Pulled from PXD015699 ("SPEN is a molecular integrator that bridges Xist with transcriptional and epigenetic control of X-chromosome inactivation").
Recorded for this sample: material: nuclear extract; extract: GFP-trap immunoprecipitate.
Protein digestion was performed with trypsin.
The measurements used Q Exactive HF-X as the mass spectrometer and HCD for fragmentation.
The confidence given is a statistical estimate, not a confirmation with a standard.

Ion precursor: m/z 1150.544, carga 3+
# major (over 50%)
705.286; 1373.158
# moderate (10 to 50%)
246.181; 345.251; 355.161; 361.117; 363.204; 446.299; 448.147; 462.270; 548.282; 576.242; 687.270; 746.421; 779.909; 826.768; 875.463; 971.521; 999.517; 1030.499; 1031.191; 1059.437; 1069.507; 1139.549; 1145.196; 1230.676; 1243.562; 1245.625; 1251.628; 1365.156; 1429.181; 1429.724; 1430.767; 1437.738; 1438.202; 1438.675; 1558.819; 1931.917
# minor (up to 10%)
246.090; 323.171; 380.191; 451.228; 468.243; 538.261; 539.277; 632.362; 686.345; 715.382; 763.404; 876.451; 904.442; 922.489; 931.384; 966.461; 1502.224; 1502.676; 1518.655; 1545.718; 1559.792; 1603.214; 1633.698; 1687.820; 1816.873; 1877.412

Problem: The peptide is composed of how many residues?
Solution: 29 residues in total.

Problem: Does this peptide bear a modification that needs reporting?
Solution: Modifications to report: none.

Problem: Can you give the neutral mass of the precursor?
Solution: 3448.610 Da; that is (m/z − 1.00728) times 3.

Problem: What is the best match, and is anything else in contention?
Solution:
  MNDSKEPEQIAFQDEEEAQLNKENWTVVK: 99%

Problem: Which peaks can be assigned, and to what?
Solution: y23 2+ at 1373.158 | b6 at 705.286 | y19 2+ at 1139.549 | b6-H2O at 687.270 | y2 at 246.181 | b5 at 576.242 | b4 at 448.147 | y10 at 1230.676 | y17 2+ at 1030.499 | y24-NH3 2+ at 1429.181 | b11 at 1243.562 | b3 at 361.117 | y21-NH3 2+ at 1251.628 | y7 at 875.463 | b9 at 1059.437 | y6 at 746.421 | internal PEQ at 355.161 | y3 at 345.251 | y4 at 446.299 | y13 2+ at 779.909 | y13 at 1558.819 | y16 at 1931.917 | b8 at 931.384 | b2 at 246.090 | internal PEQIA at 539.277 | y12 2+ at 715.382 | b25 2+ at 1502.676 | y16 2+ at 966.461 | internal PEQI at 468.243 | b14 at 1633.698 | internal PEQIAF at 686.345 | y15 at 1816.873

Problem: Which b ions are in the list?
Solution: b2, b3, b4, b5, b6, b8, b9, b11, b14 and b25.

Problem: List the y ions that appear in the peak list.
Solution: y2, y3, y4, y6, y7, y10, y12, y13, y15, y16, y17, y19 and y23.